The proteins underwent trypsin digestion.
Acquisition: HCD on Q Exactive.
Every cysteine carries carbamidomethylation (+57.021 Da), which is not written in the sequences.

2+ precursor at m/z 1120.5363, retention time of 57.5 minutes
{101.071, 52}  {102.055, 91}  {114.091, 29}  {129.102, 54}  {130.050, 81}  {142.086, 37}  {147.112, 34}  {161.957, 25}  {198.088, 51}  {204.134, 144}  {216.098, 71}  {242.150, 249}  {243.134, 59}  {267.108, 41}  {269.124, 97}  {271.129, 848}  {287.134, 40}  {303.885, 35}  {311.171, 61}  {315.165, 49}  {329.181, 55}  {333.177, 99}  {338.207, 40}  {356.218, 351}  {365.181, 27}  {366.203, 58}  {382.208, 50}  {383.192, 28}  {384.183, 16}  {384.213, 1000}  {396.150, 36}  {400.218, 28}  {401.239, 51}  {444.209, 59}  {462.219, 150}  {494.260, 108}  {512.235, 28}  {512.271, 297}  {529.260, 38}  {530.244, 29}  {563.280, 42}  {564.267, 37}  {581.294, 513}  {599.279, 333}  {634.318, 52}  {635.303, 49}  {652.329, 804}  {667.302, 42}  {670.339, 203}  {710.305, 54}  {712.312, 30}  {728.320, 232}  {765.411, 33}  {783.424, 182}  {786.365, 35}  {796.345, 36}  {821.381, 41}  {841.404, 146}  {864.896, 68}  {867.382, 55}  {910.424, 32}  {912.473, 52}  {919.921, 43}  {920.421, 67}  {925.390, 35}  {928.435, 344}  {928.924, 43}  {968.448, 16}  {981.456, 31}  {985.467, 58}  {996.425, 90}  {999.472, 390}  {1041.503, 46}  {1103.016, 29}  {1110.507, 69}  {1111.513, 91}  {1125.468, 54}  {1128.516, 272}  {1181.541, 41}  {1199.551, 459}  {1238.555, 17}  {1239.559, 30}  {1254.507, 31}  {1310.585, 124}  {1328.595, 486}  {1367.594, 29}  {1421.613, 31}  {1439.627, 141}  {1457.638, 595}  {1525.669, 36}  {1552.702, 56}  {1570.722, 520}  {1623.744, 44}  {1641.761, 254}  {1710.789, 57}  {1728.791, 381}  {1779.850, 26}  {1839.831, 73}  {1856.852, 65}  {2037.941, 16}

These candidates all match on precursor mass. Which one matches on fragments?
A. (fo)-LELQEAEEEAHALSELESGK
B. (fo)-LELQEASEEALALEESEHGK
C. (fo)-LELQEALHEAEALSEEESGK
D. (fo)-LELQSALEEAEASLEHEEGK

Chosen: D ((fo)-LELQSALEEAEASLEHEEGK). Matched b and y ions: 12 for A, 14 for B, 11 for C and 28 for D.

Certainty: 0.85
Ion assignments:
mz,ion
101.071,Q immonium
102.055,E immonium
114.091,a1+
129.102,y1-H2O+
142.086,b1+
147.112,y1+
198.088,int(QS-H2O)
204.134,y2+
216.098,int(QS)
242.150,int(LQ)
243.134,a2+
267.108,int(EH)
269.124,int(QSA-H2O)
271.129,b2+
287.134,int(QSA)
311.171,int(LQS-H2O)
315.165,y3-H2O+
329.181,int(LQS)
333.177,y3+
356.218,a3+
366.203,b3-H2O+
384.213,b3+
396.150,int(EHE)
400.218,int(LQSA)
444.209,y4-H2O+
462.219,y4+
494.260,b4-H2O+
512.271,b4+
581.294,b5-H2O+
599.279,y5+
652.329,b6-H2O+
670.339,b6+
710.305,y6-H2O+
728.320,y6+
765.411,b7-H2O+
783.424,b7+
821.381,y15++
841.404,y7+
864.896,y16++
910.424,y8-H2O+
912.473,b8+
919.921,y17-H2O++
920.421,y17-NH3++
928.435,y8+
928.924,y17++
981.456,y9-H2O+
985.467,y18++
999.472,y9+
1041.503,b9+
1110.507,y10-H2O+
1111.513,y10-H2O+ 13C
1128.516,y10+
1181.541,y11-H2O+
1199.551,y11+
1310.585,y12-H2O+
1328.595,y12+
1439.627,y13-H2O+
1457.638,y13+
1552.702,y14-H2O+
1570.722,y14+
1710.789,y16-H2O+
1728.791,y16+
1839.831,y17-NH3+
1856.852,y17+